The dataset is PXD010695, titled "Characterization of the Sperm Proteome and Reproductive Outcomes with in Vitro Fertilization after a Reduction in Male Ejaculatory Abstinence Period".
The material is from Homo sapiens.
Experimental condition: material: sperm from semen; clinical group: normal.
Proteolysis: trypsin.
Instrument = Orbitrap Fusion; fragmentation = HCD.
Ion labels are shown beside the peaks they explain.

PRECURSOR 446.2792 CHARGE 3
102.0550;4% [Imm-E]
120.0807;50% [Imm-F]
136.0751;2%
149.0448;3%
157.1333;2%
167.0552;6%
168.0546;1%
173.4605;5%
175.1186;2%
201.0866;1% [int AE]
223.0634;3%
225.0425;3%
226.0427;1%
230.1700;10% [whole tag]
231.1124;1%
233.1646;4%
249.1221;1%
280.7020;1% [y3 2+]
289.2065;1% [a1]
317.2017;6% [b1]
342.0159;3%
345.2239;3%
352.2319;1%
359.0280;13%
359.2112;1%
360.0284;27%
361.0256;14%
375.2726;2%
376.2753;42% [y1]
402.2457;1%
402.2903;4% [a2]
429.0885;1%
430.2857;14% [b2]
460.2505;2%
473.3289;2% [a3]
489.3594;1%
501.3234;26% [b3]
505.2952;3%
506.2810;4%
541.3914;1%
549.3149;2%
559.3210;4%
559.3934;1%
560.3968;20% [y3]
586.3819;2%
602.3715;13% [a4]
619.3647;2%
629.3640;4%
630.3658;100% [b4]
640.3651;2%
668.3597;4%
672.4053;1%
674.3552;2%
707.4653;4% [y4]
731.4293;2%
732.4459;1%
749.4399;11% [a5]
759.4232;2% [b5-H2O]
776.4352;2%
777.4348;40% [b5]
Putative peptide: (tmt)-SIAEFLAK(tmt) (confidence 0.99)
Calculated monoisotopic mass: 1335.8168 Da
Error: -0.8 ppm
Bonds covered: 6 of 7
From protein: Armadillo-like helical domain containing protein 1 (ARMH1, Q6PIY5)
Position in protein: 151-158
Taxon: Homo sapiens